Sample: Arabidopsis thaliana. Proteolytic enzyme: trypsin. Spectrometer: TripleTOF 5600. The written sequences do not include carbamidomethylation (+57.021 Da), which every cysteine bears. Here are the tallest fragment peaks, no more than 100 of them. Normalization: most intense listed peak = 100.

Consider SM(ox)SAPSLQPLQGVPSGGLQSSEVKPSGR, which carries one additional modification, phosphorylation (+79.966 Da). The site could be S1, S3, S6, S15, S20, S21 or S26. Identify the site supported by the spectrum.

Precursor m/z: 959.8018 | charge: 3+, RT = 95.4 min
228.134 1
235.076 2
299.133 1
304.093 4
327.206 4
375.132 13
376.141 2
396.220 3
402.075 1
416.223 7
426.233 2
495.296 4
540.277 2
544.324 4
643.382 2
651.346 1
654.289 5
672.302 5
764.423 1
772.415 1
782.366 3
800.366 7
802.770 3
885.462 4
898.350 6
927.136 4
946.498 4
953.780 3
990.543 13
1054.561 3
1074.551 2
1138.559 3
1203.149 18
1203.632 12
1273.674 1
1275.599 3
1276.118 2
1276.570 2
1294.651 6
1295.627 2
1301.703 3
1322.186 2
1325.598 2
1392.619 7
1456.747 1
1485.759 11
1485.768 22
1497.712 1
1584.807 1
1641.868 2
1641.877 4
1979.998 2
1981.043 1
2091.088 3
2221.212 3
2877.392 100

The modified site is S3, giving SM(ox)S(ph)APSLQPLQGVPSGGLQSSEVKPSGR. Evidence: b(2) at 235.076 and y(26)++ at 1322.186. Fits S3. Does not fit S1. There is a fit between b(3) at 402.075 and y(24)++ at 1203.149 and S3, and none between b(3) at 402.075 and y(24)++ at 1203.149 and S6. y(20)++ at 990.543, y(24)++ at 1203.149 and y(15) at 1485.768 will fit S3 but will not fit S15.

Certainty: high
Next best: S(ph)M(ox)SAPSLQPLQGVPSGGLQSSEVKPSGR (very low)
Fragment assignments for the leading candidate:
  228.134 GGL internal
  235.076 b(2)
  304.093 b(3)-H3PO4
  375.132 b(4)-H3PO4
  402.075 b(3)
  416.223 y(4)
  495.296 PLQGV internal
  540.277 PSGGLQ internal
  544.324 y(5)
  643.382 y(6)
  651.346 y(13)++
  672.302 b(7)-H3PO4
  800.366 b(8)-H3PO4
  885.462 y(18)++
  898.350 b(8)
  927.136 precursor-H3PO4+++
  946.498 y(9)
  953.780 precursor-H2O+++
  990.543 y(20)++
  1054.561 y(21)++
  1074.551 y(10)
  1138.559 b(11)-H3PO4
  1203.149 y(24)++
  1294.651 b(13)-H3PO4
  1301.703 y(13)
  1322.186 y(26)++
  1392.619 b(13)
  1485.768 y(15)
  1584.807 y(16)
  1641.868 y(17)
  2091.088 y(21)-NH3
  2221.212 y(22)
  2877.392 precursor